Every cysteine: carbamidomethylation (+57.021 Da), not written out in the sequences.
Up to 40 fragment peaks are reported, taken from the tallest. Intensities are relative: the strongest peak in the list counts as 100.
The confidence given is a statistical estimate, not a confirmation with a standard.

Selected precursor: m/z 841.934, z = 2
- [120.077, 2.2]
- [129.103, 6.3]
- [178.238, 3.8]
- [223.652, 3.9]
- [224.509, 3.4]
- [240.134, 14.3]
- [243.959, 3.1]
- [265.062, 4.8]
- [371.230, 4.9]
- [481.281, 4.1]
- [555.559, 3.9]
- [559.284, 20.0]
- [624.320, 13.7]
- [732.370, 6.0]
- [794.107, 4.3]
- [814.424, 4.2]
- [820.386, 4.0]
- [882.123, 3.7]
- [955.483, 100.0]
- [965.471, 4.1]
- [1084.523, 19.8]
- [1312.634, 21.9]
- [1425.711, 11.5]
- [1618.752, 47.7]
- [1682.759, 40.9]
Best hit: EKIDLEPEAVPETGR
How sure: highly likely, 90%
PTMs: none; Formula: C72H119N19O27; Calculated monoisotopic mass: 1681.8523 Da; Share of listed intensity explained: 54%; Backbone bonds with an ion: 5 of 14; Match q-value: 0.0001; Protein: Uncharacterized protein LOC113493124 (LOC113493124, A0A7E5VEQ8); Organism: Trichoplusia ni; Residues whose order the peaks leave open: E1-K2, D4-L5, P7-V10, P11-R15
Peak assignments:
y5+: 559.28
y9+: 955.48
y10+ +E: 1084.52
y12+ +DL: 1312.63
y13+ +I: 1425.71
b3+ +EKI: 371.23
b2-H2O+: 240.13

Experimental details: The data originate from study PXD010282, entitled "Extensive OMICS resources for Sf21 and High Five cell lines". The study's record names Spodoptera frugiperda and Trichoplusia ni. Conditions of this sample: strain: High Five; material: cells; extract: tryptic peptides, high pH reversed-phase prefractionated; method: MaxQuant Andromeda peak list, HCD FTMS. Protease for the digest: trypsin. Note that fragments of known charge are reported as if singly charged.